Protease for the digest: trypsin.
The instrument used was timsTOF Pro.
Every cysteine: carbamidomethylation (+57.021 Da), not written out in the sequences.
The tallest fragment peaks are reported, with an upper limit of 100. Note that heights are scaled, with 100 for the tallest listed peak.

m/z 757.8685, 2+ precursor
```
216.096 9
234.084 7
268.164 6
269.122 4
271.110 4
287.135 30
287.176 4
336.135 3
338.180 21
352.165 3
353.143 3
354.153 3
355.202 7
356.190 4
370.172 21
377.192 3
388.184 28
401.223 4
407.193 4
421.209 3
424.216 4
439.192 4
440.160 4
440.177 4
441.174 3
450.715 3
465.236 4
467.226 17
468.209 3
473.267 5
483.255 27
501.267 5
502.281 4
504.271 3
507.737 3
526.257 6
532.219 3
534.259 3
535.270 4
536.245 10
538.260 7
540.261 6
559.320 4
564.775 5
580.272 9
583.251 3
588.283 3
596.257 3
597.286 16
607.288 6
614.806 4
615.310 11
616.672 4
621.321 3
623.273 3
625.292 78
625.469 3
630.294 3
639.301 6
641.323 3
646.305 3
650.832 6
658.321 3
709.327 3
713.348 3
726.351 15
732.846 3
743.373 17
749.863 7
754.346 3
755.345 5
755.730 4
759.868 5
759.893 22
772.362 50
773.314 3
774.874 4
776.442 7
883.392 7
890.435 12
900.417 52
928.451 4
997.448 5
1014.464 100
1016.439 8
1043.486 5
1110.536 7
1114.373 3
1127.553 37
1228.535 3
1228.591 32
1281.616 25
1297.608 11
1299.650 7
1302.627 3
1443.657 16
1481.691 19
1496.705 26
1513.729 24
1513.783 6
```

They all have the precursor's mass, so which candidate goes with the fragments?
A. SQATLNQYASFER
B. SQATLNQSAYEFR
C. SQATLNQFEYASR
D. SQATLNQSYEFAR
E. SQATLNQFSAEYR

Best fit: E

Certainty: 99%
Assigned peaks:
- b2, 216.096
- b3-18, 269.122
- b3, 287.135
- y2, 338.180
- b4-18, 370.172
- b4, 388.184
- y7(2+), 450.715
- y3, 467.226
- b5-18, 483.255
- b5, 501.267
- y8(2+), 507.737
- y4, 538.260
- y5-18, 607.288
- y10(2+), 614.806
- b6, 615.310
- y5, 625.292
- y11-18(2+), 641.323
- b7-17, 726.351
- b7, 743.373
- y6-18, 754.346
- y6-17, 755.345
- y6, 772.362
- y7-17, 883.392
- b8, 890.435
- y7, 900.417
- y8-17, 997.448
- y8, 1014.464
- y9-17, 1110.536
- y9, 1127.553
- y10, 1228.591
- y11-18, 1281.616
- y11, 1299.650